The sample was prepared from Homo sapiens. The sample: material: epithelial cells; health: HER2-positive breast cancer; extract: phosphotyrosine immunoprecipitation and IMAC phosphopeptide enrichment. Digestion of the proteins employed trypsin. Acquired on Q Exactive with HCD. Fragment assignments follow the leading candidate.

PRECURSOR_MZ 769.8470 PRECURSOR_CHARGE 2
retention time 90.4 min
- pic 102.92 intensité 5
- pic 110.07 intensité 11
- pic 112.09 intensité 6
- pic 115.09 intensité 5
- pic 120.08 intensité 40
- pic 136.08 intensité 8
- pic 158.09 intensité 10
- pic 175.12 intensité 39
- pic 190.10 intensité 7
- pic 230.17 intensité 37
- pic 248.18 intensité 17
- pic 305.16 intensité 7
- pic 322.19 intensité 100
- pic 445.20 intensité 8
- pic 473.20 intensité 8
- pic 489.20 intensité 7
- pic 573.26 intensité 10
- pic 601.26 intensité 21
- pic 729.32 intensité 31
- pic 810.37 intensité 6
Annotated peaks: {"175.12": "y1", "322.19": "y2", "810.37": "y6", "473.20": "b1", "601.26": "b2", "729.32": "b3", "158.09": "y1-NH3", "305.16": "y2-NH3", "445.20": "a1", "573.26": "a2", "489.20": "int PFED", "112.09": "Imm-R-NH3", "120.08": "Imm-F", "136.08": "Imm-Y", "230.17": "cleaved tag"}
Call: [+229.1629]-Y[+79.9663]QQPFEDFR (confidence 0.99)
Bonds covered: 5 of 8
Protein: 1-phosphatidylinositol 4,5-bisphosphate phosphodiesterase gamma-1 (PLCG1, P19174)
Organism: Homo sapiens
Precursor neutral mass: 1537.679 Da
Stretches of unproven order: P4-D7